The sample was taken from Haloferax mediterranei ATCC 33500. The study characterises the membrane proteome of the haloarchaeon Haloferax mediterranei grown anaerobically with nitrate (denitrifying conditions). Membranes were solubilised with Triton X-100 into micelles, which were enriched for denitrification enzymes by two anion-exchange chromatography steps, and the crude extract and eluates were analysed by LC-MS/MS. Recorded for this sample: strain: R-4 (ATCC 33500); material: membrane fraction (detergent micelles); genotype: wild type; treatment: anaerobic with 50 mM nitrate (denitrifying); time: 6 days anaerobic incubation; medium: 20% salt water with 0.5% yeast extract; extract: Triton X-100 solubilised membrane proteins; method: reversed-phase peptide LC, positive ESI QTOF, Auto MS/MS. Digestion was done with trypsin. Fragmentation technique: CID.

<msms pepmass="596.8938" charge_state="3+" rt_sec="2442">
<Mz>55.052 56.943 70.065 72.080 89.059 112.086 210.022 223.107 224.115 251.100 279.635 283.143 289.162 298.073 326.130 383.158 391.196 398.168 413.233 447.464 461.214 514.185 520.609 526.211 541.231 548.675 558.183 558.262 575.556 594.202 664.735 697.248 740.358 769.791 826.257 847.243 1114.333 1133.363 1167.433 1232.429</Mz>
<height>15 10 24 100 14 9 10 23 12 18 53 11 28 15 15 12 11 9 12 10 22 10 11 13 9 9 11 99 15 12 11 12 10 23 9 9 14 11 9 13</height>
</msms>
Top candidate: SYFEMM(+15.99)DSSVPGDNR with a potassium ion in place of a proton (+37.956 Da); the site is not settled, probability 20% or SYFEM(+15.99)MDSSVPGDNR plus a potassium ion in place of a proton (+37.956 Da), site not determined, probability 20%
The doubt is over which residue is modified.
Neutral mass: 1787.660 Da
Ion assignments for the leading candidate: 70.065 [imm P]; 72.080 [imm V]; 112.086 [imm R-NH3]; 223.107 [a2]; 251.100 [b2]; 279.635 [y5++]; 289.162 [y2]; 398.168 [b3]; 461.214 [y4]; 541.231 [y5-NH3]; 558.262 [y5]; 575.556 [prec-CH4SO+++]; 769.791 [y13++]; 1114.333 [b9-H2O]